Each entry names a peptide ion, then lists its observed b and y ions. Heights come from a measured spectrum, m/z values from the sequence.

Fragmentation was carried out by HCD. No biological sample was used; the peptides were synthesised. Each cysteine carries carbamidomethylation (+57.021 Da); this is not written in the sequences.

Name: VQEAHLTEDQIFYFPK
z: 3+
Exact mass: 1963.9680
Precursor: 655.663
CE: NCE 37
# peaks
147.113, 15 y1
228.134, 15 b2
244.166, 100 y2
283.140, 16 b5^2
351.186, 1 y5^2
357.177, 5 b3
390.206, 1 b7^2
391.234, 32 y3
428.214, 2 b4
512.241, 3 b9^2
554.297, 14 y4
565.273, 11 b5
576.270, 2 b10^2
644.316, 1 y10^2
678.357, 10 b6
701.366, 25 y5
769.388, 1 y12^2
779.405, 4 b7
814.450, 8 y6
869.428, 1 y14^2
908.447, 5 b8
942.508, 1 y7
1023.474, 8 b9
1057.535, 3 y8
1151.533, 8 b10
1186.578, 2 y9
1264.617, 1 b11
1287.626, 4 y10
1400.710, 2 y11
1411.685, 1 b12

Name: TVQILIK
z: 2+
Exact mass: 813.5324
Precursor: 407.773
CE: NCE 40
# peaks
147.113, 100 y1
201.123, 35 b2
260.197, 47 y2
329.182, 11 b3
373.281, 21 y3
614.424, 11 y5

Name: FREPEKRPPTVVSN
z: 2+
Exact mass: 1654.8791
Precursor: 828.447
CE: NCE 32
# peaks
133.061, 12 y1
220.093, 22 y2
304.177, 66 b2
433.219, 79 b3
659.315, 100 b5
713.383, 98 y7
718.904, 19 b12^2
762.420, 34 b13^2
869.484, 20 y8
943.511, 39 b7
997.579, 55 y9
1223.674, 70 y11
1352.717, 32 y12